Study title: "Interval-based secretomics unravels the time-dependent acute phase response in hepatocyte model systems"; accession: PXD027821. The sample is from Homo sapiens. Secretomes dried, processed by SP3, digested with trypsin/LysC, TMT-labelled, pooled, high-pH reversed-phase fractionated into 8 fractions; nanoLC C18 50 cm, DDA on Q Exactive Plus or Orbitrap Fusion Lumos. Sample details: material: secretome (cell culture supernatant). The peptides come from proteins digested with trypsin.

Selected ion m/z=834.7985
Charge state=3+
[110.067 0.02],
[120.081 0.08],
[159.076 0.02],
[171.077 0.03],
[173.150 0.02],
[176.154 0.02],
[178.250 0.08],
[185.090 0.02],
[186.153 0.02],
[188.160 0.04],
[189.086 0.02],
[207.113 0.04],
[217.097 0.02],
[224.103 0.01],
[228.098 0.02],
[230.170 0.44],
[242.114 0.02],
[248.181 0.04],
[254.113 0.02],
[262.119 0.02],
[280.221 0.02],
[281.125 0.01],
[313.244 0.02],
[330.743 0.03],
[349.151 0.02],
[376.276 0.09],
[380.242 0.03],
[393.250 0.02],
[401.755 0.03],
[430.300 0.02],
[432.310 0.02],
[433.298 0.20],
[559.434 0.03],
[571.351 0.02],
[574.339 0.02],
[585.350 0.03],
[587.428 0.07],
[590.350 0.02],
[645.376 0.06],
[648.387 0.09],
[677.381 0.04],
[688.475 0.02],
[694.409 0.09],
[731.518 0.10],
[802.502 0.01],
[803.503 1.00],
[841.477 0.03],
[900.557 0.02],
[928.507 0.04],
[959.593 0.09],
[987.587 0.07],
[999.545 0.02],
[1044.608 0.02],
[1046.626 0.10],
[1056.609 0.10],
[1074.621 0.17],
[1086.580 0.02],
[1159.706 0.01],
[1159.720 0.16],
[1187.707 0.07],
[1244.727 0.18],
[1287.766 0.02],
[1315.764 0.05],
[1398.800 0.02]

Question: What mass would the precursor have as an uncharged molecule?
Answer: Computed: 2501.374 Da. Method: (m/z − 1.00728) × 3.

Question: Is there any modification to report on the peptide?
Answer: Yes, this peptide carries a TMT 6/10/11-plex tag on the N-terminus, a TMT 6/10/11-plex tag on K1 and a TMT 6/10/11-plex tag on K18.

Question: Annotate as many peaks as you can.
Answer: 376.276 [y1] | 433.298 [y2] | 694.409 [y4] | 841.477 [y5] | 928.507 [y6] | 999.545 [y7] | 1086.580 [y8] | 587.428 [b1] | 688.475 [b2] | 803.503 [b3] | 900.557 [b4] | 987.587 [b5] | 1074.621 [b6] | 1187.707 [b7] | 1244.727 [b8] | 1315.764 [b9] | 677.381 [y4-NH3] | 393.250 [b3-H2O++] | 1056.609 [b6-H2O] | 585.350 [b7-H2O++] | 1398.800 [b10-H2O] | 559.434 [a1] | 959.593 [a5] | 1046.626 [a6] | 1159.706 [a7] | 1287.766 [a9] | 159.076 [internal SA] | 171.077 [internal TS-H2O] | 189.086 [internal TS] | 262.119 [internal FN] | 349.151 [internal SFN] | 120.081 [F immonium] | 230.170 [whole tag]

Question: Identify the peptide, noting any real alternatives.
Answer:
  (tmt)-K(tmt)TDPSSLGATSASFNFGK(tmt), 0.99

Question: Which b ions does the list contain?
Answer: b1, b2, b3, b4, b5, b6, b7, b8 and b9.

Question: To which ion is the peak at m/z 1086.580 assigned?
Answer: m/z 1086.580 is assigned as y8, that is, the last 8 residues (SASFNFGK), charge 1+.